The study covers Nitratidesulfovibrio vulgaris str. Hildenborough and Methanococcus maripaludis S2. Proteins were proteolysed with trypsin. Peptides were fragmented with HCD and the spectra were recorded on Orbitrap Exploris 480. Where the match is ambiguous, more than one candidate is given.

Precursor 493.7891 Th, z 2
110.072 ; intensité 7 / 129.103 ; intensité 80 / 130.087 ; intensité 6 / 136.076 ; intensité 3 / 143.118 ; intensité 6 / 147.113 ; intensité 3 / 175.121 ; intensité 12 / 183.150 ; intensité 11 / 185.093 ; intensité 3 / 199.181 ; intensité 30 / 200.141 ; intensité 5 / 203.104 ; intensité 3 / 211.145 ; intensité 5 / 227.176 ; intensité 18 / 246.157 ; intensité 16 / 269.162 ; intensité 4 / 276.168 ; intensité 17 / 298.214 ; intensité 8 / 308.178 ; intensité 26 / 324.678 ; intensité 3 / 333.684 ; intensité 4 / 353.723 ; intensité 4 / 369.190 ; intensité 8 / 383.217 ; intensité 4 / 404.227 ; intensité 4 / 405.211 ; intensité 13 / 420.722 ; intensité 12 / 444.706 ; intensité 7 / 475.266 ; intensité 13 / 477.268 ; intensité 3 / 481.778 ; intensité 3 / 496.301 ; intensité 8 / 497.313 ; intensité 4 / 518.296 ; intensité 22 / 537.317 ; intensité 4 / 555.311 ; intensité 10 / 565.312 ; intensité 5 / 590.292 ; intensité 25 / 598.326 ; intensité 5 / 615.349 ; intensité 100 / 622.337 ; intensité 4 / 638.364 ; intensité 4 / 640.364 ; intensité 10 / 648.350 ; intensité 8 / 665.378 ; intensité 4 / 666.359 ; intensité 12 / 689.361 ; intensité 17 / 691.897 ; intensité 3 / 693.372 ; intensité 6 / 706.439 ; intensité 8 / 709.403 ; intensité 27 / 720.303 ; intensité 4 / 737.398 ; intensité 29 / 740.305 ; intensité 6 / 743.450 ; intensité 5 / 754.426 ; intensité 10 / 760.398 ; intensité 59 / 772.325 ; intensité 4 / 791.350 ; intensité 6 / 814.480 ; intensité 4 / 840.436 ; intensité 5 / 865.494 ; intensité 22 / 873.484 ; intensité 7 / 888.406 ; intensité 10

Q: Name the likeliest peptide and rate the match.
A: LLAVDAAASR [near certain]

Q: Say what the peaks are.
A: 175.121 [y1], 199.181 [a2], 227.176 [b2], 298.214 [b3], 404.227 [y4], 475.266 [y5], 590.292 [y6], 689.361 [y7], 760.398 [y8], 873.484 [y9]

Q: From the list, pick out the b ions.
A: b2 and b3.

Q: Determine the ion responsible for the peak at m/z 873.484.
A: The signal at m/z 873.484 corresponds to y9, namely the last 9 residues (LAVDAAASR), charge 1+.

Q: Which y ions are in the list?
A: y1, y4, y5, y6, y7, y8 and y9.

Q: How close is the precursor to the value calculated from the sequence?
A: m/z calculated: 493.7851. Resulting error: +8.1 ppm.